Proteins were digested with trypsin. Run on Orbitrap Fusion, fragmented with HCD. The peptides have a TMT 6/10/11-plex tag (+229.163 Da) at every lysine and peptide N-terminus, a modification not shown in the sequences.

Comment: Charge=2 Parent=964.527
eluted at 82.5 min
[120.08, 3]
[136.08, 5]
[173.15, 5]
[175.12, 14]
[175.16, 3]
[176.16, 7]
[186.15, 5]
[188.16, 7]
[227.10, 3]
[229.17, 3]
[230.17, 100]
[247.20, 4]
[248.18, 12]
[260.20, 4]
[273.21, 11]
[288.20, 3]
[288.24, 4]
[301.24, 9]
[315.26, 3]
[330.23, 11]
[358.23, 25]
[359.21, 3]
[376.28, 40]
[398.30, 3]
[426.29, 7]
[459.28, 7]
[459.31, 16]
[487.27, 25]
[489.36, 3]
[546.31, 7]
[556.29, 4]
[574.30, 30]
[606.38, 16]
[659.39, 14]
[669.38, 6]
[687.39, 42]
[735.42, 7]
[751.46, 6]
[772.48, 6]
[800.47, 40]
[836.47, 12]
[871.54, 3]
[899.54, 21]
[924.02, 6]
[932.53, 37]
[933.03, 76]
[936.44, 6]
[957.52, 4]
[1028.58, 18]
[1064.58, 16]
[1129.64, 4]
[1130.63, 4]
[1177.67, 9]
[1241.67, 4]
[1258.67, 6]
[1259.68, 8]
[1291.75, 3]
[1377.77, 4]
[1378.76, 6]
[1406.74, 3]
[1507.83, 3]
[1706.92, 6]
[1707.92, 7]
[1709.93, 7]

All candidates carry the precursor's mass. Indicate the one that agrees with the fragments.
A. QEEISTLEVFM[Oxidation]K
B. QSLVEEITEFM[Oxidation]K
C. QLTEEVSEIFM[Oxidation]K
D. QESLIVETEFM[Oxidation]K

Option D, QESLIVETEFM[Oxidation]K. Number of matched b and y ions: 4 for A, 5 for B, 3 for C and 11 for D.

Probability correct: 0.99
Explained peaks:
mz,ion
230.17,intact tag
933.03,prec-CH4SO(2+)+i
687.39,b4
376.28,y1
800.47,b5
932.53,prec-CH4SO(2+)
574.30,b3
358.23,b1
487.27,b2
899.54,b6
1028.58,b7
1064.58,y7-CH4SO
459.31,y2-CH4SO
606.38,y3-CH4SO
659.39,a4
836.47,y5-CH4SO
330.23,a1
1177.67,y8-CH4SO
1259.68,b9+i
459.28,a2
735.42,y4-CH4SO
546.31,a3
772.48,a5
669.38,b4-H2O
1258.67,b9
556.29,b3-H2O
1130.63,b8+i
1129.64,b8
1241.67,y8
120.08,immonium F
871.54,a6